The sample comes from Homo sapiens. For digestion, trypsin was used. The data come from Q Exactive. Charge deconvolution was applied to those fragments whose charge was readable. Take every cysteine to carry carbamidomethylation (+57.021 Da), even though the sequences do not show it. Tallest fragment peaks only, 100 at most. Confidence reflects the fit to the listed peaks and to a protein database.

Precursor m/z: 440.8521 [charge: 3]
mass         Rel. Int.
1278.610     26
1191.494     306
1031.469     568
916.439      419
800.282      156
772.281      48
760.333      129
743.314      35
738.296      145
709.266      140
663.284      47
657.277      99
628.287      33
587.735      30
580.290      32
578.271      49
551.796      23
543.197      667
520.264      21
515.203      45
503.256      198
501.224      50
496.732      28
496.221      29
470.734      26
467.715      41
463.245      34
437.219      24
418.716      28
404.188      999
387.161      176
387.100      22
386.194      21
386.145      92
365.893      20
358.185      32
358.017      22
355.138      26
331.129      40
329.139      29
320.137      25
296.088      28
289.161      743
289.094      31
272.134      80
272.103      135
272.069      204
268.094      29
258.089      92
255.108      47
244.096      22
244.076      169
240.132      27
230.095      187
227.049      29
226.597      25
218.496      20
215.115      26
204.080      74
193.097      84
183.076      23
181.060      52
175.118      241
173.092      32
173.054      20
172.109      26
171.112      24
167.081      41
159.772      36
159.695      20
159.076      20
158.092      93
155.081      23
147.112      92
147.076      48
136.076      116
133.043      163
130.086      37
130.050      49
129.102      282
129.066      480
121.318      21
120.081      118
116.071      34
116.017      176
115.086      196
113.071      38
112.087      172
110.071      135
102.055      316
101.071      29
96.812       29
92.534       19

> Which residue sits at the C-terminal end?
Arginine, i.e. R.

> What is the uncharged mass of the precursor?
1319.534 Da, where the mass equals 3 times (m/z − 1.00728).

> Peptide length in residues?
11 amino acid residues.

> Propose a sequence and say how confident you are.
ECDRPCVN(+0.98)GGR, probability 99%

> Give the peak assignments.
y1+ = 175.118 | y3+ = 289.161 | y4+ = 404.188 | y5+ = 503.256 | y6+ = 663.284 | y7+ = 760.333 | y8+ = 916.439 | y9+ = 1031.469 | y10+ = 1191.494 | y1-NH3+ = 158.092 | y2-NH3+ = 215.115 | y3-NH3+ = 272.134 | y4-NH3+ = 387.161 | y7-NH3+ = 743.314 | y10-NH3++ = 587.735 | b2-H2O+ = 272.069 | b3-H2O+ = 387.100 | b4-H2O+ = 543.197 | b4-H2O++ = 272.103 | b6-H2O+ = 800.282 | a1+ = 102.055 | int. N(+0.98)G = 173.054 | int. PC-CO = 230.095 | int. PC = 258.089 | Imm-R-NH3 = 112.087 | Imm-C(cam) = 133.043